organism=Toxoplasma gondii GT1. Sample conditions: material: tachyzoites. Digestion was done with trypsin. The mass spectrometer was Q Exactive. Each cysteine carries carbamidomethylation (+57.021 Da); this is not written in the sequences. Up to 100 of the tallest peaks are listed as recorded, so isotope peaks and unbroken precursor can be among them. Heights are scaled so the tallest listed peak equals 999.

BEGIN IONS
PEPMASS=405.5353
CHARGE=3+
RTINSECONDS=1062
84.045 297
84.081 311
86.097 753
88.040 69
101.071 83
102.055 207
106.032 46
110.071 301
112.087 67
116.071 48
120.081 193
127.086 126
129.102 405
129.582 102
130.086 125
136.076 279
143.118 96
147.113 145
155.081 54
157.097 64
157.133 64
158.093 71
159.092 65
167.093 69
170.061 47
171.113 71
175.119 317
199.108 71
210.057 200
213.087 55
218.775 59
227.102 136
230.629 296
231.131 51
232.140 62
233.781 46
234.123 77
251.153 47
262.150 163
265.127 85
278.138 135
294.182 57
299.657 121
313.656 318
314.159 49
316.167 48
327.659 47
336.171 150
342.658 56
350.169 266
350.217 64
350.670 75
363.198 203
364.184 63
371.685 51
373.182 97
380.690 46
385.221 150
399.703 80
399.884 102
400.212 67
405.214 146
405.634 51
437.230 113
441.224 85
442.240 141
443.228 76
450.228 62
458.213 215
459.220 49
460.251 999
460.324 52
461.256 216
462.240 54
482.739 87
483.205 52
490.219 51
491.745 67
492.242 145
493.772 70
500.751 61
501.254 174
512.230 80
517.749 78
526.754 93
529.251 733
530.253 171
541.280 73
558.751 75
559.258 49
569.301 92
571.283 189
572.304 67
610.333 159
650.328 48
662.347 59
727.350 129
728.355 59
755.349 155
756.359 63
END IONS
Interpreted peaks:
84.045 → imm. E-H2O
88.040 → imm. D
102.055 → imm. E
112.087 → imm. R-NH3
158.093 → y1-NH3+
159.092 → imm. W
175.119 → y1+
230.629 → y4++
231.131 → y4++ M+1
262.150 → y2+
265.127 → b4++
313.656 → b5++
314.159 → b5++ M+1
363.198 → y3+
442.240 → y4-H2O+
443.228 → y4-NH3+
458.213 → b3+
459.220 → b3+ M+1
460.251 → y4+
461.256 → y4+ M+1
501.254 → a4+
512.230 → b4-NH3+
529.251 → b4+
530.253 → b4+ M+1
571.283 → y5-H2O+
727.350 → a6+
728.355 → a6+ M+1
755.349 → b6+
756.359 → b6+ M+1
Top hit: WRDAPEPTSR (0.99)
Theoretical neutral mass: 1213.5840 Da
Error: +0.1 ppm
Matched intensity: 43%
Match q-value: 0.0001
Protein match: Transmembrane protein (TGGT1_237015, S7UR36)
Residues: 175-184
Neutral mass: 1213.584 Da